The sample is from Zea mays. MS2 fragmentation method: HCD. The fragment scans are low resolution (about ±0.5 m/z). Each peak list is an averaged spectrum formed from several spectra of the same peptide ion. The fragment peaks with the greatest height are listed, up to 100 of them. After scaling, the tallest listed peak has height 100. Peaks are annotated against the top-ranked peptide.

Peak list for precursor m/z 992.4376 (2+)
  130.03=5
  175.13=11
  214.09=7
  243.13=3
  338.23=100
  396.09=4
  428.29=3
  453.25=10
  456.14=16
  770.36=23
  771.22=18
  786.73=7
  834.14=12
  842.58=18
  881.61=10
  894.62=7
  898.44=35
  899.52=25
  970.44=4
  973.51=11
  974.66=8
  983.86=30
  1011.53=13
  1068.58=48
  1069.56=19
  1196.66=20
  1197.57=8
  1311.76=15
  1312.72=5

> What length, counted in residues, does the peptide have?
The peptide has 17 residues.

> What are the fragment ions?
y(2) (338.23); y(9) (1068.58); y(7) (898.44); precursor-H2O++ (983.86); y(7) isotope (899.52); y(6) or b(7)-H2O (770.36); y(10) (1196.66); y(15)++ (842.58); b(4)-NH3 (456.14); y(11) (1311.76); y(8) (1011.53); b(9) (973.51); y(1) (175.13); y(3) (453.25); b(9) isotope (974.66); y(11) isotope (1312.72)

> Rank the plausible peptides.
WNGDAEDKGIQTSEDYR
Match confidence: 0.99

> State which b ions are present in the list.
b9.

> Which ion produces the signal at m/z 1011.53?
At m/z 1011.53 the ion is y(8), which denotes the last 8 residues (IQTSEDYR), charge 1+.

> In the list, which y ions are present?
y1, y2, y3, y7, y8, y9, y10, y11 and y15.